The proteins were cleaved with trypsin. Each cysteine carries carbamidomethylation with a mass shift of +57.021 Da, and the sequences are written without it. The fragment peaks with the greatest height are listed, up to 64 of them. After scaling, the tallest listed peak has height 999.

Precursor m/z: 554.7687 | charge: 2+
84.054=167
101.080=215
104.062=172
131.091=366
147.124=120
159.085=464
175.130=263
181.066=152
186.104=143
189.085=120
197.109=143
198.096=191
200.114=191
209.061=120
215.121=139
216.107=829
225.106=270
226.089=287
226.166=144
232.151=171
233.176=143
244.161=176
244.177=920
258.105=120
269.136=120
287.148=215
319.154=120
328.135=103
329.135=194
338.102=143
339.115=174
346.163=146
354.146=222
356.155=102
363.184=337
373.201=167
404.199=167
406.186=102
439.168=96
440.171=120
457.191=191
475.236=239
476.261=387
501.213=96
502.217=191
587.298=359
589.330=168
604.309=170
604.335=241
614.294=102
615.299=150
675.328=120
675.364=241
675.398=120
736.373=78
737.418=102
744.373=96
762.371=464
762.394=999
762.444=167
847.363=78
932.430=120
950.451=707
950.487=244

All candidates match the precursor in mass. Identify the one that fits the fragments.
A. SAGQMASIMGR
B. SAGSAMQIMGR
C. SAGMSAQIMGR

Final answer: C, SAGMSAQIMGR. How many b and y ions does each candidate match? 3 for A, 4 for B and 6 for C.

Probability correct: 99%
Fragment ions: 363.184 (y3) | 476.261 (y4) | 587.298 (y5-NH3) | 604.335 (y5) | 675.364 (y6) | 744.373 (y7-H2O) | 762.394 (y7) | 932.430 (y9-H2O) | 950.451 (y9)